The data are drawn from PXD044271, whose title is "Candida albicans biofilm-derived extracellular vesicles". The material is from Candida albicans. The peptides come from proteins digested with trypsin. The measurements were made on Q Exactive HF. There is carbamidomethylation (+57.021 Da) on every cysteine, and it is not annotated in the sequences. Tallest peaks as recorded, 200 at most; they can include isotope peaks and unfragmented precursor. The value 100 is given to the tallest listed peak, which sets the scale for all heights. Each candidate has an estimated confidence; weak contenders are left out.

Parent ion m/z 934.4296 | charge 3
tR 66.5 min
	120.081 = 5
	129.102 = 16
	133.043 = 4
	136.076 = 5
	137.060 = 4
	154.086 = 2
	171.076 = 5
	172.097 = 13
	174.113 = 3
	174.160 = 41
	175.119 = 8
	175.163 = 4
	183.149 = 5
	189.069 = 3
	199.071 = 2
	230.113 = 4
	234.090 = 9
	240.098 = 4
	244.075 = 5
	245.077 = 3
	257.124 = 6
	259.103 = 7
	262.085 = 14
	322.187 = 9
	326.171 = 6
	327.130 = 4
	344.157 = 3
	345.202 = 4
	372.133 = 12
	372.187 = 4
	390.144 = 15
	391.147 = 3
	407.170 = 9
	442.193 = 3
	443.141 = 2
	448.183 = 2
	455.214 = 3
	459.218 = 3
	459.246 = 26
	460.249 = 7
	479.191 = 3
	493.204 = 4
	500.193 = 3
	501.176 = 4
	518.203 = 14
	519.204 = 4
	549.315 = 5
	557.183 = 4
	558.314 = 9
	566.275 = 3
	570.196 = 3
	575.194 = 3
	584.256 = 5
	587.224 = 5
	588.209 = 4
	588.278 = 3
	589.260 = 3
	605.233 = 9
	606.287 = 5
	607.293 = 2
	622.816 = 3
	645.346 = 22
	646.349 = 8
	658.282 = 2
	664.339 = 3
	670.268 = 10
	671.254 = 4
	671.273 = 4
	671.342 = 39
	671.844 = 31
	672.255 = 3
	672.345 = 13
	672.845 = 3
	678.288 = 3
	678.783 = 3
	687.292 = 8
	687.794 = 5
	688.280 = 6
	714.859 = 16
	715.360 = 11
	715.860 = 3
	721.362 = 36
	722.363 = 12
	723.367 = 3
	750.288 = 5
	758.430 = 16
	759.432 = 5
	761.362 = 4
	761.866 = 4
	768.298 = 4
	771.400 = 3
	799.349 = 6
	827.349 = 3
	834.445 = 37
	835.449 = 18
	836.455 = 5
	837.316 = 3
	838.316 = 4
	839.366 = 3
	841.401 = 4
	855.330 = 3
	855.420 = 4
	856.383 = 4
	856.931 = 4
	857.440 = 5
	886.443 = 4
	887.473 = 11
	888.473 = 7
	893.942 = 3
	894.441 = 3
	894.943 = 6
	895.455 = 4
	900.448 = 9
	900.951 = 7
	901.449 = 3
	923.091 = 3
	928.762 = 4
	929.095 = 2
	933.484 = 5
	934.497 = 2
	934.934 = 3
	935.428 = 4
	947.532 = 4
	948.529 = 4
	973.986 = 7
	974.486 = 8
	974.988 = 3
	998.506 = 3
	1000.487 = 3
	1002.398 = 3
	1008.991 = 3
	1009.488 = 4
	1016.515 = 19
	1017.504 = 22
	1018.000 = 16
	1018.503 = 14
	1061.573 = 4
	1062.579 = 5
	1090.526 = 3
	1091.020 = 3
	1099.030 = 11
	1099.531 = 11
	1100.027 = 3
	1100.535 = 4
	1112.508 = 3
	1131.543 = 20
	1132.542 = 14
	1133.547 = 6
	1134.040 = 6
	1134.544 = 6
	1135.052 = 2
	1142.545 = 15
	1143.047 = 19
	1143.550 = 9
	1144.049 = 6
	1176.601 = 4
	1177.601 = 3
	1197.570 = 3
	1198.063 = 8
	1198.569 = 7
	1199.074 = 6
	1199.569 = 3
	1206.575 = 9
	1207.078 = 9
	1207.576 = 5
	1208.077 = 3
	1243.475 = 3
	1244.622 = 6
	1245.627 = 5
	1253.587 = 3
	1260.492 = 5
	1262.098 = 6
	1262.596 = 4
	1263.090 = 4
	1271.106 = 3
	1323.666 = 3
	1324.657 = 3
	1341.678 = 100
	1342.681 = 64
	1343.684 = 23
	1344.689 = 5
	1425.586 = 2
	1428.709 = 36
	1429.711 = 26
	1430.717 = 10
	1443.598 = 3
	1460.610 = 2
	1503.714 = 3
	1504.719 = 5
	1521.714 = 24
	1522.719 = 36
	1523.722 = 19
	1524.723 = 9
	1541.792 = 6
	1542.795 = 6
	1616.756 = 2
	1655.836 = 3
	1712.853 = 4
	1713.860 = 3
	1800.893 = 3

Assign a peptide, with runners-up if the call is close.
CTQQSYSFSGNLSPLDEELSVHFR
Confidence: 99%

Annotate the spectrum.
y1 at 175.119, y2 at 322.187, y3 at 459.246, y4 at 558.314, y5 at 645.346, y6 at 758.430, y7 at 887.473, y8 at 1016.515, y9 at 1131.543, y9(2+) at 566.275, y10 at 1244.622, y10(2+) at 622.816, y11 at 1341.678, y11(2+) at 671.342, y12 at 1428.709, y12(2+) at 714.859, y13 at 1541.792, y13(2+) at 771.400, y14 at 1655.836, y15 at 1712.853, y15(2+) at 856.931, y16(2+) at 900.448, y17(2+) at 973.986, y18(2+) at 1017.504, y19(2+) at 1099.030, y20(2+) at 1142.545, y21(2+) at 1206.575, b2 at 262.085, b3 at 390.144, b4 at 518.203, b5 at 605.233, b6 at 768.298, b7 at 855.330, b8 at 1002.398, b11 at 1260.492, b13 at 1460.610, y8-H2O at 998.506, y11-H2O at 1323.666, y18-NH3(2+) at 1008.991, y19-NH3(2+) at 1090.526, y21-H2O(2+) at 1197.570, y21-NH3(2+) at 1198.063, y22-NH3(2+) at 1262.098, b2-H2O at 244.075, b3-H2O at 372.133, b4-H2O at 500.193, b4-NH3 at 501.176, b5-H2O at 587.224, b5-NH3 at 588.209, b6-H2O at 750.288, b7-H2O at 837.316, b11-NH3 at 1243.475, a1 at 133.043, a2 at 234.090, prec-NH3(3+) at 928.762, internal-TQ at 230.113, internal-DE at 245.077, internal-QQ at 257.124, internal-SGN at 259.103, internal-PLD at 326.171, internal-QQS at 344.157, internal-SGNL at 372.187, internal-PLDE at 455.214, internal-PLDEE at 584.256, immonium F at 120.081, immonium Y at 136.076, b3+i at 391.147, y3+i at 460.249, b4+i at 519.204, y5+i at 646.349, y11(2+)+i at 671.844, y11(2+)+2i at 672.345, y11(2+)+3i at 672.845, y12(2+)+i at 715.360, y12(2+)+2i at 715.860, y6+i at 759.432, y15(2+)+i at 857.440, y7+i at 888.473, y16(2+)+i at 900.951, y16(2+)+2i at 901.449, prec-NH3(3+)+i at 929.095, y17(2+)+i at 974.486, y17(2+)+2i at 974.988, y18-NH3(2+)+i at 1009.488, y18(2+)+i at 1018.000, y18(2+)+2i at 1018.503, y19-NH3(2+)+i at 1091.020, y19(2+)+i at 1099.531, y19(2+)+2i at 1100.027, y19(2+)+3i at 1100.535, y9+i at 1132.542, y9+2i at 1133.547, y9+3i at 1134.544, y20(2+)+i at 1143.047, y20(2+)+2i at 1143.550, y20(2+)+3i at 1144.049, y21-NH3(2+)+i at 1198.569, y21-NH3(2+)+2i at 1199.074, y21-NH3(2+)+3i at 1199.569, y21(2+)+i at 1207.078, y21(2+)+2i at 1207.576, y21(2+)+3i at 1208.077, y10+i at 1245.627, y22-NH3(2+)+i at 1262.596, y22-NH3(2+)+2i at 1263.090, y11+i at 1342.681, y11+2i at 1343.684, y11+3i at 1344.689, y12+i at 1429.711, y12+2i at 1430.717, y13+i at 1542.795, y15+i at 1713.860

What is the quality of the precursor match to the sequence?
The error is -3.3 ppm, given a calculated m/z of 934.4327.

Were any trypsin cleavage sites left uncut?
The peptide contains none.

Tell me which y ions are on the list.
y1, y2, y3, y4, y5, y6, y7, y8, y9, y10, y11, y12, y13, y14, y15, y16, y17, y18, y19, y20 and y21.